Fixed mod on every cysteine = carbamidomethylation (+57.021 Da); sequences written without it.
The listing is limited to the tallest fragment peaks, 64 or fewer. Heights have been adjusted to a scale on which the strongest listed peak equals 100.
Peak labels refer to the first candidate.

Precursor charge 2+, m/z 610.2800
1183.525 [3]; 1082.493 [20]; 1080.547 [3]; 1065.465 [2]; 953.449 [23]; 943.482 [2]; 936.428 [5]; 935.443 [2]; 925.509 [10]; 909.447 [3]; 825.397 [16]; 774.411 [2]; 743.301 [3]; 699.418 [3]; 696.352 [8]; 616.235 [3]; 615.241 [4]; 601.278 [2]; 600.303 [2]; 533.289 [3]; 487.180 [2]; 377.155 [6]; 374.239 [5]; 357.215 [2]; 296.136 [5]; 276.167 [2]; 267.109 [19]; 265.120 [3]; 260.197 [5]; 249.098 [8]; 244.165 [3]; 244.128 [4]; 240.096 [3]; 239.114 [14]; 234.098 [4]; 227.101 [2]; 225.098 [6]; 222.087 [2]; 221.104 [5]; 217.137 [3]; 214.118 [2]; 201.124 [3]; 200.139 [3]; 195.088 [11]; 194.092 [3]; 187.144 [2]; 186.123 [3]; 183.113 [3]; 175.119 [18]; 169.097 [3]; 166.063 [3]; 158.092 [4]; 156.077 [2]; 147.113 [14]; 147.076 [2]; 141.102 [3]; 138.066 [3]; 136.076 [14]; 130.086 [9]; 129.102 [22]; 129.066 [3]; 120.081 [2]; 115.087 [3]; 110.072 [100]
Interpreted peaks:
- y_1 +R, 175.12
- y_4 +MQV, 533.29
- y_5 +Y, 696.35
- y_6 +E, 825.40
- y_7 +Q, 953.45
- y_8 +E, 1082.49
- b_2 +HE, 267.11
- y_1-NH3, 158.09
- y_7-H2O, 935.44
- y_7-NH3, 936.43
- y_8-NH3, 1065.47
- b_2-H2O, 249.10
- b_3-H2O, 377.16
- a_2, 239.11
- prec-H2O^2, 601.28
- Imm-H, 110.07
- Imm-Y, 136.08
Peptide: HEQEYMQVR 99%
Mods: none; Formula: C51H78N16O17S; Precursor mass error: +0.2 ppm; Bonds covered: 6 of 8; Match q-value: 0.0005; Source protein: SFRICE_003905 (LOC118274459, A0A2H1VM07)

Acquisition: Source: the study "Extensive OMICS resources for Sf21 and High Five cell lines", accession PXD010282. Species in the dataset: Spodoptera frugiperda and Trichoplusia ni. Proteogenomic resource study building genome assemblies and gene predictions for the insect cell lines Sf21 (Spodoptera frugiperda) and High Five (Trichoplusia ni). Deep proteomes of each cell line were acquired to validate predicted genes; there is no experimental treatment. Sample conditions: strain: Sf21; material: cells; extract: tryptic peptides, high pH reversed-phase prefractionated; method: MaxQuant Andromeda peak list, HCD FTMS. The proteins had been digested by trypsin. Note that fragments of known charge are reported as if singly charged.